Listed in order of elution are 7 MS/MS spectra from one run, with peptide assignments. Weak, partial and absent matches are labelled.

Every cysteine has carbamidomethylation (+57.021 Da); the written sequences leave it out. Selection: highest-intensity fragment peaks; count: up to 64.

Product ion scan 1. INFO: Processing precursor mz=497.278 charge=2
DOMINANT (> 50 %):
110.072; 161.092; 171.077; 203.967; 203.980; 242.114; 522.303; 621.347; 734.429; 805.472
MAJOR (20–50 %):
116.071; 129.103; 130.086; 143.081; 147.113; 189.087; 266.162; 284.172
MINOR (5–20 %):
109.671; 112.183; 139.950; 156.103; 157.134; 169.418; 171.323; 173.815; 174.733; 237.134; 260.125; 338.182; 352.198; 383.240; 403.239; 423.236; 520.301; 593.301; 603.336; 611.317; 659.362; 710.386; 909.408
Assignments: 110.072 -> imm(H), 129.103 -> y1-H2O, 130.086 -> y1-NH3, 147.113 -> y1, 161.092 -> a2, 171.077 -> b2-H2O, 189.087 -> b2, 237.134 -> internal HV, 242.114 -> b3-H2O, 260.125 -> b3, 266.162 -> y2-H2O, 284.172 -> y2, 338.182 -> internal THV, 352.198 -> internal ITH, 383.240 -> y3, 403.239 -> y7++, 423.236 -> internal AITH, 520.301 -> y4, 593.301 -> b6-H2O, 603.336 -> y5-H2O, 611.317 -> b6, 621.347 -> y5, 710.386 -> b7, 734.429 -> y6, 805.472 -> y7
Top hit: STAITHVHK [0.99]
Formula: C43H72N14O13
Order not shown by the fragments: S1-T2

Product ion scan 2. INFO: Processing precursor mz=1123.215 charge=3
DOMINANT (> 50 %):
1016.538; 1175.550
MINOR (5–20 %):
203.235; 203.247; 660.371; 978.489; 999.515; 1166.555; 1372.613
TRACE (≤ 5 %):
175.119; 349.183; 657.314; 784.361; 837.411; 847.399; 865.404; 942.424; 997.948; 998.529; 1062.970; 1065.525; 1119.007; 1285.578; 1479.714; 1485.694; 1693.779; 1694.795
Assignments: 175.119 -> y1, 349.183 -> y3, 784.361 -> y7, 847.399 -> y16++, 942.424 -> y9, 997.948 -> y19++, 1119.007 -> y21++, 1166.555 -> y22-H2O++, 1175.550 -> y22++, 1285.578 -> y12, 1372.613 -> y13, 1485.694 -> y14, 1693.779 -> y16, 1694.795 -> y16 13C
Top hit: QEIATYRRLLEGEDAHLSSQQASGQSYSSR [0.90]
Formula: C140H223N45O52
Order not shown by the fragments: Q1-R8, L10-E11, G12-D14, A15-H16, S19-Q21, A22-S23, G24-Y27

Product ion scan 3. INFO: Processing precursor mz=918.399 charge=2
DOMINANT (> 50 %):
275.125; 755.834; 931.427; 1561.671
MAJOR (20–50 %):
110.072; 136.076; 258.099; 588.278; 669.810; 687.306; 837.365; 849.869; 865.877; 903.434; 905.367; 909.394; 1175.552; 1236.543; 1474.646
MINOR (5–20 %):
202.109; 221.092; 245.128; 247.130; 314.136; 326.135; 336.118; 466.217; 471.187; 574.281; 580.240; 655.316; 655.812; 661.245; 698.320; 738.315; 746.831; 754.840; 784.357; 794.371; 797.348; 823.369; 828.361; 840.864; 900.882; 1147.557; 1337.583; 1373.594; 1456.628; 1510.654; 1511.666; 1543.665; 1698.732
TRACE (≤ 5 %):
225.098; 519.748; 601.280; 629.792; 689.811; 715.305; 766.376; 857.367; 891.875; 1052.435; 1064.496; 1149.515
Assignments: 110.072 -> imm(H), 136.076 -> imm(Y), 221.092 -> internal YG, 225.098 -> internal HS, 245.128 -> internal FP, 247.130 -> a2, 275.125 -> b2, 326.135 -> y3, 336.118 -> internal YGD, 466.217 -> b7++, 580.240 -> internal PFYGD, 588.278 -> b9++, 655.316 -> b5, 661.245 -> y6, 669.810 -> b10++, 689.811 -> b11-NH3++, 698.320 -> b11++, 746.831 -> b12-H2O++, 755.834 -> b12++, 784.357 -> b6, 828.361 -> b13-H2O++, 837.365 -> b13++, 840.864 -> y14-H2O++, 849.869 -> y14++, 857.367 -> b14-NH3++, 865.877 -> b14++, 903.434 -> a7, 905.367 -> y8, 909.394 -> parent-H2O++, 931.427 -> b7, 1052.435 -> y9, 1147.557 -> a9, 1175.552 -> b9, 1337.583 -> y11, 1456.628 -> y12-H2O, 1474.646 -> y12, 1510.654 -> b12, 1511.666 -> b12 13C, 1543.665 -> y13-H2O, 1561.671 -> y13, 1698.732 -> y14
Top hit: HHSHREFPFYGDYGS [0.99]
Formula: C84H106N24O24
Order not shown by the fragments: P8-F9

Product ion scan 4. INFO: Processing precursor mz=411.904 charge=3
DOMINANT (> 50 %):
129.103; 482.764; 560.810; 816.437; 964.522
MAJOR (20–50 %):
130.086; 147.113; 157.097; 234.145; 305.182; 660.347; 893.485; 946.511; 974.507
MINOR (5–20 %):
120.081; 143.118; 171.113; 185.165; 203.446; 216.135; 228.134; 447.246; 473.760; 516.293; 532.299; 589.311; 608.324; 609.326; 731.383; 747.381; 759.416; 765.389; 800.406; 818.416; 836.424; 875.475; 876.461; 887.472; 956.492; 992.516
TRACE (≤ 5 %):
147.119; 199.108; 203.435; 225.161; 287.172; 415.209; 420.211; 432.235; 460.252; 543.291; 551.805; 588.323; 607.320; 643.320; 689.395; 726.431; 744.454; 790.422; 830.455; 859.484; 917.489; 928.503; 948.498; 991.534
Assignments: 120.081 -> imm(F), 129.103 -> y1-H2O, 130.086 -> y1-NH3, 143.118 -> a2, 147.113 -> y1, 157.097 -> internal GV, 171.113 -> b2, 216.135 -> y2-H2O, 228.134 -> internal GVA, 234.145 -> y2, 287.172 -> y3-H2O, 305.182 -> y3, 420.211 -> y4, 432.235 -> internal AGFR, 447.246 -> y8++, 473.760 -> y9-H2O++, 482.764 -> y9++, 532.299 -> y10++, 551.805 -> y11-H2O++, 560.810 -> y11++, 689.395 -> y6, 875.475 -> y8-H2O, 876.461 -> y8-NH3, 893.485 -> y8, 946.511 -> y9-H2O, 964.522 -> y9
Top hit: IGVAGFRLDASK [0.50] or IGVAGFRIDASK [0.50]

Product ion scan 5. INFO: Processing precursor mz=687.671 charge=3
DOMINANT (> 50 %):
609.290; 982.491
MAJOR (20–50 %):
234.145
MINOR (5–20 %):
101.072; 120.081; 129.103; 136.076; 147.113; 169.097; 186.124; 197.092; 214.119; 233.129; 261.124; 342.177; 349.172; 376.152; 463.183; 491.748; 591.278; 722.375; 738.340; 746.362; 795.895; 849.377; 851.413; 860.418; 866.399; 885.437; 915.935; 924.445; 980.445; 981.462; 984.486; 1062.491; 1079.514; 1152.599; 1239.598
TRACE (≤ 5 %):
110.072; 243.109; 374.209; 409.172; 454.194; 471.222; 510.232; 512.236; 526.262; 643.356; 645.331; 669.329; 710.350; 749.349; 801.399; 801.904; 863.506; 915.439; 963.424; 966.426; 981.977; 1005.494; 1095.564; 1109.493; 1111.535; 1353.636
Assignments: 101.072 -> imm(Q), 110.072 -> imm(H), 129.103 -> y1-H2O, 136.076 -> imm(Y), 147.113 -> y1, 186.124 -> a2, 197.092 -> b2-NH3, 214.119 -> b2, 233.129 -> internal PY-CO, 234.145 -> y2, 243.109 -> internal NQ, 261.124 -> internal PY, 342.177 -> b3, 349.172 -> y3, 374.209 -> internal LPY, 376.152 -> internal PYD, 454.194 -> b4-NH3, 463.183 -> internal PYDS, 471.222 -> b4, 491.748 -> y8++, 512.236 -> y4, 591.278 -> y5-H2O, 609.290 -> y5, 645.331 -> y11++, 722.375 -> y6, 746.362 -> y13++, 749.349 -> internal PYLPYD, 795.895 -> y14++, 851.413 -> y15-H2O++, 860.418 -> y15++, 885.437 -> y7, 915.439 -> y16-H2O++, 915.935 -> y16-NH3++, 924.445 -> y16++, 966.426 -> b9, 981.462 -> y17++, 982.491 -> y8, 1062.491 -> b10-NH3, 1079.514 -> b10, 1095.564 -> y9, 1152.599 -> y10
Top hit: VNQEVSDHGLPYLPYDSK [0.99]
Formula: C92H137N23O31
Order not shown by the fragments: S6-D7

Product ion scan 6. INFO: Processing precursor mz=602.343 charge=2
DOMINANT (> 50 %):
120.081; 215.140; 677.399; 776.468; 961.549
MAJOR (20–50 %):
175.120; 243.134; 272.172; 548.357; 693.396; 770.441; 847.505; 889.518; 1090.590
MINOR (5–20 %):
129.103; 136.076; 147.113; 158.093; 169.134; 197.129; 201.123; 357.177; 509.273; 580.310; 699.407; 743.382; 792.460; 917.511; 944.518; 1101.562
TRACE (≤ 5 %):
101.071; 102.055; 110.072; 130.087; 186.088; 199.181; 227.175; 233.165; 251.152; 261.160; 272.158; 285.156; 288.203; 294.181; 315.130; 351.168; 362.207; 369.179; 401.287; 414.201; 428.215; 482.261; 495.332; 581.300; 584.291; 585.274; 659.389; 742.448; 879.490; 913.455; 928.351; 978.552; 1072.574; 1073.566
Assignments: 102.055 -> imm(E), 120.081 -> imm(F), 158.093 -> y1-NH3, 175.120 -> y1, 186.088 -> internal NA, 199.181 -> internal IL-CO, 215.140 -> a2, 227.175 -> internal IL, 233.165 -> internal FI-CO, 243.134 -> b2, 261.160 -> internal FI, 285.156 -> internal NAV, 288.203 -> y2, 315.130 -> internal ENA, 357.177 -> b3, 401.287 -> y3, 414.201 -> internal ENAV, 428.215 -> b4, 509.273 -> b5-H2O, 548.357 -> y4, 659.389 -> y5-H2O, 677.399 -> y5, 776.468 -> y6, 847.505 -> y7, 944.518 -> y8-NH3, 961.549 -> y8, 1072.574 -> y9-H2O, 1073.566 -> y9-NH3, 1090.590 -> y9
Top hit: IENAVEFILR [0.99]
Formula: C55H90N14O16
Order not shown by the fragments: none

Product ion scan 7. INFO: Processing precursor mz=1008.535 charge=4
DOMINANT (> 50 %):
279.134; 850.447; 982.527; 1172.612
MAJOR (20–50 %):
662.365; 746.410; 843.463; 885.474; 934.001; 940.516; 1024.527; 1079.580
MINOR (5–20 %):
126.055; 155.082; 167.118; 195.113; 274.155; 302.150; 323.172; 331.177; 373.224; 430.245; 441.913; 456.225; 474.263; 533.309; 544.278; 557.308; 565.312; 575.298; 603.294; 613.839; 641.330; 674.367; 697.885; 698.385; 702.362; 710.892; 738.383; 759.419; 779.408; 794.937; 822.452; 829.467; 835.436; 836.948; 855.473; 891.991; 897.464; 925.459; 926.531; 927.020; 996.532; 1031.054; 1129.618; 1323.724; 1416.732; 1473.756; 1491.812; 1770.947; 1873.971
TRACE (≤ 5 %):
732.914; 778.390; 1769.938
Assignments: 155.082 -> b2, 167.118 -> internal PP-CO, 195.113 -> internal PP, 279.134 -> y2, 302.150 -> internal PFG, 323.172 -> internal PPQ, 456.225 -> internal PFGPG, 533.309 -> internal PPGPLA, 544.278 -> y5, 557.308 -> internal PPPPPA, 603.294 -> internal PFGPGF, 641.330 -> y6, 738.383 -> y7, 779.408 -> b8, 822.452 -> a9, 835.436 -> y8, 836.948 -> y16++, 850.447 -> b9, 885.474 -> y17++, 934.001 -> y18++, 982.527 -> y19++, 1031.054 -> y20++, 1079.580 -> y21++, 1172.612 -> b12, 1416.732 -> b14, 1473.756 -> b15, 1769.938 -> y17, 1770.947 -> y17 13C, 1873.971 -> b19
Top hit: GPYPPGPLAPPQPFGPGFVPPPPPPPYGPGRIPPPPPAPY [0.90]
Formula: C201H280N44O45
Order not shown by the fragments: G1-P2, Y3-L8, P10-Q12, P13-F14, P16-V19, P25-I32, P36-A38, P39-Y40

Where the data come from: Sample: Homo sapiens. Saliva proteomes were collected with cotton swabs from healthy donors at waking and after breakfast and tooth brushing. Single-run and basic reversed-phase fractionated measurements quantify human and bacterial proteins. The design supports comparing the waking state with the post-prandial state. Recorded for this sample: material: saliva; clinical group: healthy. Fragmentation method: HCD.